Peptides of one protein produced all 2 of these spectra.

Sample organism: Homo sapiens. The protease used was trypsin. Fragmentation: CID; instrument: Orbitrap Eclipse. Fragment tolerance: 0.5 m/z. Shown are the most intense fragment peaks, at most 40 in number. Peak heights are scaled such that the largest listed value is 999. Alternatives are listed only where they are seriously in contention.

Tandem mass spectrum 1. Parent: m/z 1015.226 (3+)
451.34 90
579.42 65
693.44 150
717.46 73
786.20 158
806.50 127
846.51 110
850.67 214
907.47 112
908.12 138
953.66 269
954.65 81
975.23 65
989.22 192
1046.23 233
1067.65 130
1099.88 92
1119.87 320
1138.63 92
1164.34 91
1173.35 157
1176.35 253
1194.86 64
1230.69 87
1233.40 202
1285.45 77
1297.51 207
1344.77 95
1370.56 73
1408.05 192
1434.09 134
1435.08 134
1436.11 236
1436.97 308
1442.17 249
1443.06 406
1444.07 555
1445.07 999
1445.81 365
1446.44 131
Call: (+304.21)-GILEEYEK(+304.21)ENYNFLNQK(+304.21) - very high, 99%
What each peak is: 1119.87 [b13^2]; 953.66 [y5 or y10^2]; 1176.35 [b14^2]; 1046.23 [b12^2]; 850.67 [b9^2]; 1297.51 [b16^2]; 1233.40 [b15^2]; 989.22 [b11^2]; 786.20 [b8^2]; 693.44 [y3]; 1067.65 [y6]; 806.50 [y4]; 907.47 [b10^2]; 846.51 [b5]; 1344.77 [y8]; 1099.88 [y12^2]; 1138.63 [b7]; 1164.34 [y13^2]; 451.34 [y1]; 1230.69 [y7]; 1285.45 [y15^2]; 717.46 [b4]; 579.42 [y2]

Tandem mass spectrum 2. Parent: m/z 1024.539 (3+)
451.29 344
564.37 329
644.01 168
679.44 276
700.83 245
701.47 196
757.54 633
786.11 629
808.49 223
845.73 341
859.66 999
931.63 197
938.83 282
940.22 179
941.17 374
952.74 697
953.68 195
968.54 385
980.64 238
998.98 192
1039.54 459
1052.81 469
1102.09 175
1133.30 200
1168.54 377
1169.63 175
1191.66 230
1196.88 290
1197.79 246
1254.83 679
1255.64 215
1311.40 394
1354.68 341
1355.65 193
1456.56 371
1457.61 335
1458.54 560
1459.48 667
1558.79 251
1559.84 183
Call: (+304.21)-K(+304.21)EFSGENLGFWEAC(+57.02)EDLK(+304.21) - very high, 99%
What each peak is: 859.66 [b10^2]; 952.74 [b11^2]; 1254.83 [b16^2]; 757.54 [b8^2]; 786.11 [b9^2]; 1052.81 [b13^2]; 1039.54 [y6]; 1311.40 [b17^2]; 968.54 [y5]; 1168.54 [y7]; 451.29 [y1]; 1354.68 [y8]; 564.37 [y2]; 1196.88 [b15^2]; 679.44 [y3]; 1558.79 [y10]; 700.83 [b7^2]; 808.49 [y4]; 1355.65 [y8 iso1]; 1559.84 [y10 iso1]; 1169.63 [y7 iso1]; 644.01 [b6^2]

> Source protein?
Regulator of G-protein signaling 9 (RGS9, O75916).

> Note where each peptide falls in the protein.
GILEEYEKENYNFLNQK (134-150), KEFSGENLGFWEACEDLK (322-339).

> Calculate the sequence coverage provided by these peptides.
Covered residues: 35/674 (5%).